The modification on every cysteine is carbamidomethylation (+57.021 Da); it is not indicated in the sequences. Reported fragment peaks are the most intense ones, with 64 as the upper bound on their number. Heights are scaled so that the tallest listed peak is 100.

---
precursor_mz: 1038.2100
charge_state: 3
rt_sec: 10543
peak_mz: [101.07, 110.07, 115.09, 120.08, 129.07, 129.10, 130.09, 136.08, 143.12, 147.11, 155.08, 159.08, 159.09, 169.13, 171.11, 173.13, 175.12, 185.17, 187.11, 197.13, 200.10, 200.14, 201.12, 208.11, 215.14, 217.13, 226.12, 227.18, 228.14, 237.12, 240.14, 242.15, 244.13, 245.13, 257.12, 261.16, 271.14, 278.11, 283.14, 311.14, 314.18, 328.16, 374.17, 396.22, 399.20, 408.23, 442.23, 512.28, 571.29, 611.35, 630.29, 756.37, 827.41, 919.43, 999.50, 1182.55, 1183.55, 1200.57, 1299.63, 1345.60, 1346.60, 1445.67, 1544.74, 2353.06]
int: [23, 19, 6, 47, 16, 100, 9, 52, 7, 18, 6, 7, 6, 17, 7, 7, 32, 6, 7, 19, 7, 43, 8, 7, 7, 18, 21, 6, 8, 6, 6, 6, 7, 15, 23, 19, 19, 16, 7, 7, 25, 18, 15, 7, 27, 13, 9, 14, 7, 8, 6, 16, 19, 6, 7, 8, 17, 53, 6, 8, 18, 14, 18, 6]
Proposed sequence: AKNPTDKPVIGISTYNIVPFEAGQYFNK via the M+1 peak
Match probability: 85%
Also possible: AKNPTDKPVIGISTYN(+0.98)IVPFEAGQYFNK (5%)
Either deamidation, or the instrument picked a heavier isotope.
Modified residues: none; Molecular formula: C144H219N35O42; Cleavages seen: 11 of 27; From protein: Cytochrome c oxidase assembly protein COX11, mitochondrial (COX11, Q9Y6N1); Position in protein: 187-214; Protein's organism: Homo sapiens; Measured neutral mass: 3111.608 Da (M+1 peak); Order not fixed by the main ion series: A1-K2, P4-T5, D6-I17, P19-E21, G23-Q24
Interpreted peaks (first sequence):
101.07	Imm-Q
120.08	Imm-F
129.10	y1-H2O
130.09	y1-NH3
136.08	Imm-Y
147.11	y1
200.14	b2
244.13	y2-NH3
257.12	internal AGQ
261.16	y2
314.18	b3
374.17	internal PFE
408.23	y3
442.23	internal PTDK
512.28	b5
571.29	y4
630.29	internal PFEAGQ
756.37	y6
827.41	y7
1182.55	y10-H2O
1183.55	y10-NH3
1200.57	y10
1299.63	y11

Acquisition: Source organism: Homo sapiens. Conditions of this sample: material: primary fibroblasts; treatment: interleukin 1-beta; extract: cytoplasmic fraction; method: Q Exactive, data-dependent, label-free. The protein sample was treated with trypsin for digestion. The method of fragmentation was HCD.